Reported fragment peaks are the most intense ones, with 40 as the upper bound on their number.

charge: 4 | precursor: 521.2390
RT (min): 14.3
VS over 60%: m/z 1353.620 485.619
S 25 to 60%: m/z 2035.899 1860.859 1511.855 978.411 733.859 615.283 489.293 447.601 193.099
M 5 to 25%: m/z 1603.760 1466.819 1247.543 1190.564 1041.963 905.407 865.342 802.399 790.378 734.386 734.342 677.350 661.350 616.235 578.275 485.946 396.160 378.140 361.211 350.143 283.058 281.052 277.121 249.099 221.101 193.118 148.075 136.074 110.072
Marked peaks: y3+ 489.293; y5+ 661.350; y6+ 790.378; y7+ 905.407; y9+ 1190.564; y10+ 1353.620; y11++ 733.859; y12+ 1603.760; y12++ 802.399; y13+++ 578.275; b4+ 616.235; a1+ 193.099; immonium H 110.072; immonium Y 136.074
Best match: (+57.02)-YEEHLYERDEGDKWR, probability 40%; else YE(+57.02)EHLYERDEGDKWR, probability 15%; else YEE(+57.02)HLYERDEGDKWR, probability 10%; else YEEH(+57.02)LYERDEGDKWR, probability 10%
Measured neutral mass: 2080.927 Da

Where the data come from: Species in the dataset: Escherichia coli and Saccharomyces cerevisiae. The sample: extract: in-gel trypsin digest. Digestion enzyme: trypsin. Data were collected on TripleTOF 5600.